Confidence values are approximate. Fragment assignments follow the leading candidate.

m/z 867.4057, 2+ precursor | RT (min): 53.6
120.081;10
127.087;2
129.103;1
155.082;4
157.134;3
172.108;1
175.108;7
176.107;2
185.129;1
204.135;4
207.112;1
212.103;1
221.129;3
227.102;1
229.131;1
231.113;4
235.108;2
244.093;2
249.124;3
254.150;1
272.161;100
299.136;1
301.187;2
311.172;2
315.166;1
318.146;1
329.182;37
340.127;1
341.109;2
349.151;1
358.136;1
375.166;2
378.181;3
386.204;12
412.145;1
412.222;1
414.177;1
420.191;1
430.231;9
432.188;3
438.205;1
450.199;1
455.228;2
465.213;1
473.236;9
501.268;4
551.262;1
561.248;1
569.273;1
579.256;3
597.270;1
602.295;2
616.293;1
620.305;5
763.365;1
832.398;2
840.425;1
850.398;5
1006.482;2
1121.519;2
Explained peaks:
- y2, 204.14
- y4, 430.23
- y5, 501.27
- y6, 616.29
- y7, 763.37
- y8, 850.40
- y10, 1006.48
- y11, 1121.52
- b2, 185.13
- y1-H2O, 129.10
- y3-H2O, 315.17
- y4-H2O, 412.22
- a2, 157.13
- immonium F, 120.08
Top hit: AIQDNADGVSFDAPEGK
Conf.: 99%
Chemical formula: C73H112N20O29
Mass error: +3.7 ppm
Share of listed intensity explained: 16%
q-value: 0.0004
Residues the ladder does not order: A1-I2, Q3-A6, G8-V9, P14-E15, G16-K17

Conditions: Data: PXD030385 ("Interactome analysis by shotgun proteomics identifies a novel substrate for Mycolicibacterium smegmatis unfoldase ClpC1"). This one is from Mycolicibacterium smegmatis MC2 155. Recorded for this sample: strain: MC2155; treatment: anti-FLAG co-immunoprecipitation. Digestion enzyme: trypsin. Analysis was carried out on Q Exactive.